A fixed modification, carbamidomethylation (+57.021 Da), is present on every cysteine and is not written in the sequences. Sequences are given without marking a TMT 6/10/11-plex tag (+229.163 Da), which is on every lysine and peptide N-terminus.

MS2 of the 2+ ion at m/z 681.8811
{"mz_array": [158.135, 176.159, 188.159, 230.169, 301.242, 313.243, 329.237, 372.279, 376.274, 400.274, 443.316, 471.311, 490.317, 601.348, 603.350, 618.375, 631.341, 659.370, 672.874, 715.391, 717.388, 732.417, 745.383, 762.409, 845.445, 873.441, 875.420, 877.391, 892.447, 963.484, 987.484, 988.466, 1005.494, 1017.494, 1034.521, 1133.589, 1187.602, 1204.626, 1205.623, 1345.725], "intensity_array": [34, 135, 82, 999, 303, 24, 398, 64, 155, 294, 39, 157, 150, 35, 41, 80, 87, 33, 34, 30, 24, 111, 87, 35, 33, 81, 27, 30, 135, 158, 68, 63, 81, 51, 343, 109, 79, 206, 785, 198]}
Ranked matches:
* VAACNQNK [0.99]
Mass error: -1.1 ppm; Explained intensity: 68%; Bonds covered: 7 of 7; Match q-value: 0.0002; Residues the ladder does not order: none
Peak labels:
230.17 cleaved tag
301.24 a1
329.24 b1
372.28 a2
376.27 y1
400.27 b2
443.32 a3
471.31 b3
490.32 y2
601.35 y3-NH3
603.35 a4
618.38 y3
631.34 b4
672.87 precursor-H2O(2+)
715.39 y4-NH3
717.39 a5
732.42 y4
745.38 b5
845.45 a6
873.44 b6
875.42 y5-NH3
892.45 y5
963.48 y6
987.48 b7
1017.49 y7-NH3
1034.52 y7

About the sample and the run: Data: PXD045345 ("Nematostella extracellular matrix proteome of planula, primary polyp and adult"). Organism: Nematostella vectensis. Sample details: material: decellularized mesoglea (extracellular matrix). Proteins were digested with trypsin. The instrument used was Q Exactive.